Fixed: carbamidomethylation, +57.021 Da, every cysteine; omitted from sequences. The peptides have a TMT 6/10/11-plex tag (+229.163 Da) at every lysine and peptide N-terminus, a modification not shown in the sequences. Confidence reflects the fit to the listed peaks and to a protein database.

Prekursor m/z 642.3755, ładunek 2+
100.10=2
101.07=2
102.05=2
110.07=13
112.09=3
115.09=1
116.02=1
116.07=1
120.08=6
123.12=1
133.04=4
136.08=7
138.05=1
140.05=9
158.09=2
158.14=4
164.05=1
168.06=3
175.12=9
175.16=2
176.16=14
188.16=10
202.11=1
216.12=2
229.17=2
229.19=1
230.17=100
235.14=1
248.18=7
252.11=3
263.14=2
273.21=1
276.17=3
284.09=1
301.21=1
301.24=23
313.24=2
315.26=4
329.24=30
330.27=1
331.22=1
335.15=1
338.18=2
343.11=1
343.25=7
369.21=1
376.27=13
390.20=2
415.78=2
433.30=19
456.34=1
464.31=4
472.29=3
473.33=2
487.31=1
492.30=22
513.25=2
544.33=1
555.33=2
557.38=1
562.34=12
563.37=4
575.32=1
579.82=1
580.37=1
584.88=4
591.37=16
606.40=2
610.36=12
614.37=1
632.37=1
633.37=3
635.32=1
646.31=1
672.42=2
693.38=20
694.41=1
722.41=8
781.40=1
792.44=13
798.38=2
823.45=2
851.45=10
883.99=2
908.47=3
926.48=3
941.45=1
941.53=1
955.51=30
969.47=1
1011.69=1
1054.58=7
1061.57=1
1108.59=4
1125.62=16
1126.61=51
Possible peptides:
1) VYVMEGK - 0.99
Calculated mass: 1282.7361 Da
Mass error: +0.3 ppm
Source protein: C2 domain-containing protein (NEMVEDRAFT_v1g99757, A7S0C7)
Taxon: Nematostella vectensis
Neutral mass: 1282.736 Da
Labelled peaks:
ion	m/z
y1	376.27
y2	433.30
y3	562.34
y4	693.38
y5	792.44
y6	955.51
b1	329.24
b2	492.30
b3	591.37
b4	722.41
b5	851.45
b6	908.47
y3-H2O	544.33
a1	301.24
a2	464.31
a3	563.37
a4	694.41
a5	823.45
p-H2O²⁺	633.37
imm. E	102.05
imm. Y	136.08
whole tag	230.17

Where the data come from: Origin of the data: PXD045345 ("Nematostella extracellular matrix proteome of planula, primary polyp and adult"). Organism of origin: Nematostella vectensis. Sample conditions: material: decellularized mesoglea (extracellular matrix). Digestion enzyme: trypsin. Which instrument? Q Exactive.